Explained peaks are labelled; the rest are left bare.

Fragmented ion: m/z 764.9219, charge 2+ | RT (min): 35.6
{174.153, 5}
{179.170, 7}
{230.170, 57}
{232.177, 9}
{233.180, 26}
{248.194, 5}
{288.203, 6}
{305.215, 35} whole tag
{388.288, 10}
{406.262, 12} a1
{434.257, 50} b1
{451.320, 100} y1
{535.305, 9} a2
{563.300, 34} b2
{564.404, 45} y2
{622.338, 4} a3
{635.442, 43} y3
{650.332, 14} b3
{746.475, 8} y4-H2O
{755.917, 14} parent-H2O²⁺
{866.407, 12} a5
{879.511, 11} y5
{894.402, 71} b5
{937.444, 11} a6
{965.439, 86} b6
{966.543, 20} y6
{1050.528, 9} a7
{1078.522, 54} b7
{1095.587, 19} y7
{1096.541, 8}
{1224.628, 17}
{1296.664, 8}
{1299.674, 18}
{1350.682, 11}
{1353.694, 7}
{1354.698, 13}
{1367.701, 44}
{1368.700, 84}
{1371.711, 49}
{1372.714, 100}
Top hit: [TMTpro]-EESDEALK[TMTpro] - 70%; or [TMTpro]-EESDEAIK[TMTpro] - 25%
These differ only by I and L, which have the same mass.

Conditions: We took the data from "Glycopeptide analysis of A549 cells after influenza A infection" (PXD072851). Host proteins cross-linked to influenza A haemagglutinin were knocked down by siRNA in A549 cells, and the effect on the host proteome and on haemagglutinin glycosylation after infection was measured. Full proteome and glycopeptide-enriched samples were TMT-labelled, pooled and pre-fractionated before LC-MS/MS; these runs are full-proteome fractions of one TMT set. Experimental condition: organism: Homo sapiens; influenza A virus; strain: A549; material: cells; fraction: F13. Digestion protease: trypsin. MS/MS fragmentation: HCD.